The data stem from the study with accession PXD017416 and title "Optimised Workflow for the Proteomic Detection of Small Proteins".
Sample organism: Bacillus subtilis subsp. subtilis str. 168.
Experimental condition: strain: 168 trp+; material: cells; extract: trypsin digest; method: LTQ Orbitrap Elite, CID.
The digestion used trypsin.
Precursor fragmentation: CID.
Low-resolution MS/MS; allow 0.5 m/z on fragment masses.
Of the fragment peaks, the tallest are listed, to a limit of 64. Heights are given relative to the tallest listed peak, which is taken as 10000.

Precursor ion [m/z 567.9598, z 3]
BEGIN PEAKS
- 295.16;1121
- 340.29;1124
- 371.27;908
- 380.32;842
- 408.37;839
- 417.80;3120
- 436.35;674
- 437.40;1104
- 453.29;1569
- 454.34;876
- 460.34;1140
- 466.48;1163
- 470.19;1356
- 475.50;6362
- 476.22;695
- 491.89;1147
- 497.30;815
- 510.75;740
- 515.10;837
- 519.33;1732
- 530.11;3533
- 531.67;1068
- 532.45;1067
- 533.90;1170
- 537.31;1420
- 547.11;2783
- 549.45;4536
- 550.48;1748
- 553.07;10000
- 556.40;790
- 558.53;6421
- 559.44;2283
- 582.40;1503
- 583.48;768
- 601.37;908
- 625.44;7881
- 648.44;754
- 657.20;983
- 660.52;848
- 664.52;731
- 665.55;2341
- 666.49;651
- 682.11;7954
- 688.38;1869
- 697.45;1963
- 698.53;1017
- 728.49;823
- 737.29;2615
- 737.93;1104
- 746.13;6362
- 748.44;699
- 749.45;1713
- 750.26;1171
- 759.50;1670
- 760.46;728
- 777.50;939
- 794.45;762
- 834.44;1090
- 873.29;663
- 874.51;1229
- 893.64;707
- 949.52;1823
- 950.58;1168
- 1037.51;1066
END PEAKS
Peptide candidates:
1. (cam)-GPQIIVYDASMVSHK (0.80)
2. something else (0.20)
Measured neutral mass: 1700.858 Da
Ions assigned: y3 at 371.27, y4 at 470.19, y5 at 601.37, y6 at 688.38, y7 at 759.50, y7 2+ at 380.32, y8 at 874.51, y9 at 1037.51, y9 2+ at 519.33, y11 2+ at 625.44, y12 2+ at 682.11, y13 2+ at 746.13, y14 2+ at 794.45, y14 3+ at 530.11, b3 at 340.29, b4 at 453.29, b6 at 665.55, b4-NH3 at 436.35, b6-NH3 at 648.44, y7 13C at 760.46